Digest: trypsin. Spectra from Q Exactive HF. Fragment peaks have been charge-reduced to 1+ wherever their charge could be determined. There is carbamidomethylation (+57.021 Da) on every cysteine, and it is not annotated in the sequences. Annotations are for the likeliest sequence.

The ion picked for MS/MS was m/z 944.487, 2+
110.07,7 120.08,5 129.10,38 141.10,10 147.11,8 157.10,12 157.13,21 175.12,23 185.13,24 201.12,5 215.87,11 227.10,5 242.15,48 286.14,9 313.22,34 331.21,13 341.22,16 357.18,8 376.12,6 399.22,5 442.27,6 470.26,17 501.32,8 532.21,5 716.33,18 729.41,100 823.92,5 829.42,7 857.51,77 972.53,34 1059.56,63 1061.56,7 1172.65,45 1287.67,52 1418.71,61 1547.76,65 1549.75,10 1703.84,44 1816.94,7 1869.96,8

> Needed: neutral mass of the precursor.
A neutral mass of 1886.959 Da follows from (m/z − 1.00728) × 2.

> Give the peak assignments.
175.12 [y1], 331.21 [y3], 501.32 [y5], 729.41 [y7], 857.51 [y8], 972.53 [y9], 1059.56 [y10], 1172.65 [y11], 1287.67 [y12], 1418.71 [y13], 1547.76 [y14], 823.92 [y15^2], 1703.84 [y16], 1816.94 [y17], 185.13 [b2], 242.15 [b3], 341.22 [b4], 470.26 [b5], 716.33 [b7], 829.42 [b8], 157.13 [a2], 313.22 [a4], 442.27 [a5], 129.10 [int. GV-28], 157.10 [int. GV], 201.12 [int. LS], 286.14 [int. GVE], 376.12 [int. EMD], 399.22 [int. LGVE]

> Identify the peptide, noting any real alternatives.
ALGVEMDLSDKPMGLGVR
P(correct): 99%
Runners-up: none

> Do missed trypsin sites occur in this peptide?
No site was missed.

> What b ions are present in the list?
b2, b3, b4, b5, b7 and b8.